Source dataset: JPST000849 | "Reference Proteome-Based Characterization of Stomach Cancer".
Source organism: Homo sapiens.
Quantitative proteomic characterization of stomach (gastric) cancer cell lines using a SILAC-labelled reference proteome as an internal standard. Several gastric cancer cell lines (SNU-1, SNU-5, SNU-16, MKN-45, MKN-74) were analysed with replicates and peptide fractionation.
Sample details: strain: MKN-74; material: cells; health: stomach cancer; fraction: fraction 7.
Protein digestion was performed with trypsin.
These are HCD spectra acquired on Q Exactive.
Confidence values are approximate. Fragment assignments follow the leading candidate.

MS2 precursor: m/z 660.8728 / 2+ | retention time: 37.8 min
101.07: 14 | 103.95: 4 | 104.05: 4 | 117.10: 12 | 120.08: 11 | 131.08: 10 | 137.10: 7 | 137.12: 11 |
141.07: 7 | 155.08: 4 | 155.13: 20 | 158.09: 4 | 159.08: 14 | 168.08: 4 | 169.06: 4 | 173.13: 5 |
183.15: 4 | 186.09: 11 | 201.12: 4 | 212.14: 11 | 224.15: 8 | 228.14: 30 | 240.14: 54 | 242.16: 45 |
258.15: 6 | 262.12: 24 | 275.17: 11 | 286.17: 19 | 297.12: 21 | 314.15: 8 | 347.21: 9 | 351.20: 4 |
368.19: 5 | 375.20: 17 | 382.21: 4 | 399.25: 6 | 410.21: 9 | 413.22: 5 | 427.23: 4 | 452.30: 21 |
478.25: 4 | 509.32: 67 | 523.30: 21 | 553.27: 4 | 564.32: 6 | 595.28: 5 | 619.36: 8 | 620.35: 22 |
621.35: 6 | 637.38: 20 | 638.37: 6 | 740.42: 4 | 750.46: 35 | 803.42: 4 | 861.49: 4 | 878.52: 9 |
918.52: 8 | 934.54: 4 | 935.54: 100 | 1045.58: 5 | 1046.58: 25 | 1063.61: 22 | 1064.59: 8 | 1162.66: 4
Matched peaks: immonium Q at 101.07 | a2+ at 131.08 | y1-H2O+ at 137.12 | b2-H2O+ at 141.07 | internal-GP at 155.08 | y1+ at 155.13 | internal-QG-CO at 158.09 | b2+ at 159.08 | internal-TV-CO at 173.13 | internal-QG at 186.09 | internal-TV at 201.12 | y2-H2O+ at 224.15 | internal-VQ at 228.14 | b3-H2O+ at 240.14 | y2+ at 242.16 | b3+ at 258.15 | internal-QGQ at 314.15 | b4-H2O+ at 368.19 | internal-VQGQ at 413.22 | internal-QGQL at 427.23 | y4+ at 452.30 | y5+ at 509.32 | y10-H2O++ at 523.30 | b6-H2O+ at 553.27 | y6-H2O+ at 619.36 | y6-NH3+ at 620.35 | y6+ at 637.38 | y7+ at 750.46 | y8-NH3+ at 861.49 | y8+ at 878.52 | y9-NH3+ at 918.52 | y9+ at 935.54 | y10-NH3+ at 1046.58 | y10+ at 1063.61 | y11+ at 1162.66
Rank 1: GTVQGQLQGPISK(+8.01)
ID confidence: near certain
Modifications: a heavy SILAC label on K13
Precursor error: +1.7 ppm
Explained intensity: 73%
Backbone bonds with an ion: 10 of 12
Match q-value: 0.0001
Protein: Acylphosphatase-1 (ACYP1, P07311)
Location: 46-58
Observed mass: 1319.731 Da
Order not shown by the fragments: G1-T2, P10-I11